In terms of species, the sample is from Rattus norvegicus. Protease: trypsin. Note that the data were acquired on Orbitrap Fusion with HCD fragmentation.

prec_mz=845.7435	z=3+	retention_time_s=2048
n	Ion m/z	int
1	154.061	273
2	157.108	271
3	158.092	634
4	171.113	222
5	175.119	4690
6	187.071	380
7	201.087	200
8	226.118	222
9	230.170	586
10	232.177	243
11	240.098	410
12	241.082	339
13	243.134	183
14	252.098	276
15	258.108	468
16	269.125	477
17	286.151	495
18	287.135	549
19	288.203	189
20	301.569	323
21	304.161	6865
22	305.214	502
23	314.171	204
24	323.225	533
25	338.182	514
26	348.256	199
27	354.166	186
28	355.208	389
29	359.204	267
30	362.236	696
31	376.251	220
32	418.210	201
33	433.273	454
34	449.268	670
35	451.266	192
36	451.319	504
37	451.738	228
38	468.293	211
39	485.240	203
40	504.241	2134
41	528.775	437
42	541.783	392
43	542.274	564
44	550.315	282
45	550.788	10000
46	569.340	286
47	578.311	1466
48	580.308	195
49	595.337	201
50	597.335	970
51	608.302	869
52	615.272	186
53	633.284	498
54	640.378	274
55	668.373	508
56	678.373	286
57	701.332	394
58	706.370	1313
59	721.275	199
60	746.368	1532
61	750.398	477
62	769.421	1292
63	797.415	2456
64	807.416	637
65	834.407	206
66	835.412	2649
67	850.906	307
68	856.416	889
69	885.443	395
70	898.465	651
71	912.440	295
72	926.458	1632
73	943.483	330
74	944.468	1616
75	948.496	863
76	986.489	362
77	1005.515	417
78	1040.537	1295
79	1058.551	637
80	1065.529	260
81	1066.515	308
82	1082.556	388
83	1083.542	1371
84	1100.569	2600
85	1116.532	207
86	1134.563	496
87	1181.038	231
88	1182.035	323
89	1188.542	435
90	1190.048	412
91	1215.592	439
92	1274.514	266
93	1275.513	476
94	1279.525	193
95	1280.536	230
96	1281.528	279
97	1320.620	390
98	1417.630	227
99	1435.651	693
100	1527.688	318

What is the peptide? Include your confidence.
(tmtpro)-GSEQELGEADDPTRLEAEER (confident)

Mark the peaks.
ion	m/z
y1-H2O	157.108
y1-NH3	158.092
int(LG)	171.113
y1	175.119
int(GE)	187.071
int(EA)	201.087
int(EQ-H2O)	240.098
int(EL)	243.134
int(EQ)	258.108
y2-H2O	286.151
y2-NH3	287.135
y2	304.161
intact tag	305.214
int(LEA)	314.171
int(PTR)	355.208
b1	362.236
b2	449.268
y7²⁺	451.738
int(PTRL)	468.293
y4	504.241
y9-H2O²⁺	541.783
y9-NH3²⁺	542.274
a3	550.315
y9²⁺	550.788
b3	578.311
int(PTRLE)	597.335
y10²⁺	608.302
y5-H2O	615.272
y5	633.284
int(PTRLEA)	668.373
a4	678.373
y12²⁺	701.332
b4	706.370
y6	746.368
a5	807.416
b5	835.412
y15²⁺	850.906
y7-NH3	885.443
b6	948.496
y8-NH3	986.489
b7	1005.515
y9-H2O	1082.556
y9-NH3	1083.542
y9	1100.569
b18²⁺	1116.532
b8	1134.563
y10	1215.592
b10	1320.620
b11-H2O	1417.630
b11	1435.651

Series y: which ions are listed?
y1, y2, y4, y5, y6, y7, y9, y10, y12 and y15.

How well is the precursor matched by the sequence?
The calculated m/z equals 845.7425; accordingly, the error equals +1.2 ppm.

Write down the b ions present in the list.
b1, b2, b3, b4, b5, b6, b7, b8, b10, b11 and b18.

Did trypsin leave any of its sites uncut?
Yes, 1: after R14.